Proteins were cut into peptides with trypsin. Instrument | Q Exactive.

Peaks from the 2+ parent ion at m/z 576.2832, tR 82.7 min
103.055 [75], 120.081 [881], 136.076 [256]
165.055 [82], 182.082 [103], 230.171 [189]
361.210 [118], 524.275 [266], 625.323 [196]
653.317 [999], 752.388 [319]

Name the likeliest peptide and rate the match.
{"(+229.16)-MYEVAFY": "high, 98%"}

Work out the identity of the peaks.
182.082 -> y(1) | 361.210 -> b(1) | 524.275 -> b(2) | 653.317 -> b(3) | 752.388 -> b(4) | 625.323 -> a(3) | 120.081 -> F immonium | 136.076 -> Y immonium | 230.171 -> whole tag

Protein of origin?
Glutathione S-transferase rho (gstr, Q1L907), residues 113 to 119.

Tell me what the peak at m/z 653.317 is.
The m/z 653.317 peak is b(3), meaning the first 3 residues (MYE), charge 1+.

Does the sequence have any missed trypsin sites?
Missed cleavages: none.